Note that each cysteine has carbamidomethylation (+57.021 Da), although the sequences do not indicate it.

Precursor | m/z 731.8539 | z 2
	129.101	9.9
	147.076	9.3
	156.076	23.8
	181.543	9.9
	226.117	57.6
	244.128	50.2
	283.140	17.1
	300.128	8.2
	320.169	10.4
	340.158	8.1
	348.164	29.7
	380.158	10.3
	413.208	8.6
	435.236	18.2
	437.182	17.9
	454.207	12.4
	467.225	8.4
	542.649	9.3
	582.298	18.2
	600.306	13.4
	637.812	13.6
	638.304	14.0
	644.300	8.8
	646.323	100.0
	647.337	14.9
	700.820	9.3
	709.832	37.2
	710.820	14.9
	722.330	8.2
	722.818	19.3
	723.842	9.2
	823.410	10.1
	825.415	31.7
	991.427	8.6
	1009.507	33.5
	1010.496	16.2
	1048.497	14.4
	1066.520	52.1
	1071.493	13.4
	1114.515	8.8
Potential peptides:
- GNPQGPSPQGGNKPQ - very high, 99%
Modified residues: none; Chemical formula: C60H95N21O22; Precursor error: -1.9 ppm; Protein: Basic salivary proline-rich protein 1 (PRB1, P04280); Species: Homo sapiens; Measured neutral mass: 1461.693 Da
Fragment assignments: 147.076 y1 | 226.117 y2-H2O | 244.128 y2 | 283.140 int(PQG) | 340.158 int(NPQ) | 380.158 b4-NH3 | 413.208 y8++ | 437.182 b5-NH3 | 454.207 b5 | 467.225 int(PQGPS) | 582.298 int(PQGGNK) | 600.306 y6 | 637.812 y13-NH3++ | 646.323 y13++ | 825.415 y8 | 1009.507 y10 | 1066.520 y11

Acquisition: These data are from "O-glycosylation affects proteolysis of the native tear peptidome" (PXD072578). Material from Homo sapiens was analysed. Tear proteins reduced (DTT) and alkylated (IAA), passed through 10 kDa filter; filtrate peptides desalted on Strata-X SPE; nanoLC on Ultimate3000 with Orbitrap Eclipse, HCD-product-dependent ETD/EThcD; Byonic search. Sample details: material: tear fluid; extract: endogenous peptides (10 kDa filtrate). No protease was added before measurement. Which instrument and fragmentation? Orbitrap Eclipse and HCD.